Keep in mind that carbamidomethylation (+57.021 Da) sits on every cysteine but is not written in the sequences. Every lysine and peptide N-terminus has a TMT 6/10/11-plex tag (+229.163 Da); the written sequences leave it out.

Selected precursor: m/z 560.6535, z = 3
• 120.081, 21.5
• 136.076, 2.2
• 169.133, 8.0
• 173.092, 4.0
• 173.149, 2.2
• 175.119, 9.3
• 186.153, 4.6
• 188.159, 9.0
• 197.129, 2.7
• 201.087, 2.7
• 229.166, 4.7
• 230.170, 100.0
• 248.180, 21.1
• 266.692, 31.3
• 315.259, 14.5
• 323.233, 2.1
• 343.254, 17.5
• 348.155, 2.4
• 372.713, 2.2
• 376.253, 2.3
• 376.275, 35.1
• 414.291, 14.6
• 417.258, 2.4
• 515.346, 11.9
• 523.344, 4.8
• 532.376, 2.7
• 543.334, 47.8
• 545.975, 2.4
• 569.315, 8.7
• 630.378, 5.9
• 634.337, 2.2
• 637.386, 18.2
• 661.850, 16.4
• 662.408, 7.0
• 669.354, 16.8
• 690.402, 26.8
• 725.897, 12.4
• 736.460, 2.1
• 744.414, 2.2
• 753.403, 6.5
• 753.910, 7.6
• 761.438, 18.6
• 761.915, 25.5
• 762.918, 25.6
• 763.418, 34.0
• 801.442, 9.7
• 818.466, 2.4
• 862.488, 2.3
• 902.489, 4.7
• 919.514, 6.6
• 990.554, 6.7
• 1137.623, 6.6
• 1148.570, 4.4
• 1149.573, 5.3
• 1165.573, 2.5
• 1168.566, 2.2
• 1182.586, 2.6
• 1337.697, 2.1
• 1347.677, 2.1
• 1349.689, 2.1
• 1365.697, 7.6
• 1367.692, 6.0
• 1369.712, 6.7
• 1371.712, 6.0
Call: LAEFATGNDRK, near certain
Modified residues: only the fixed ones; Chemical formula: C68[13C]8H124N18[15N]2O22; Mass error: -1.3 ppm; Explained intensity: 61%; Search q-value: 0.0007; Measured neutral mass: 1678.939 Da; Peptide ends: one end was not made by the enzyme; Order taken from the database: N8-D9
Interpreted peaks:
mz,ion
230.170,tag ion
543.334,b3
376.275,y1
266.692,y2(2+)
690.402,b4
120.081,imm. F
761.438,b5
343.254,b1
669.354,y10(2+)
414.291,b2
315.259,a1
801.442,y5-NH3
569.315,y8(2+)
662.408,a4
990.554,y7
919.514,b7
1137.623,y8
630.378,y3-NH3
1149.573,b9 M+1
902.489,y6-NH3
1148.570,b9
173.092,int. AT
201.087,int. AE
532.376,y2
818.466,y5
348.155,int. AEF
862.488,b6
744.414,y4-NH3
372.713,y4-NH3(2+)
1337.697,y10

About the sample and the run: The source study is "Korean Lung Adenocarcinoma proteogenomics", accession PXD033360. Organism: Homo sapiens. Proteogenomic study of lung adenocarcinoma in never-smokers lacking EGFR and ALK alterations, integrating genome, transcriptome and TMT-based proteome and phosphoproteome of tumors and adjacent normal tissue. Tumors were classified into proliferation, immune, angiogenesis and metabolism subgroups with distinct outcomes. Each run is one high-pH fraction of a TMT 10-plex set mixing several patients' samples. Proteins were cut into peptides with trypsin. How were the spectra acquired? On Q Exactive, using HCD.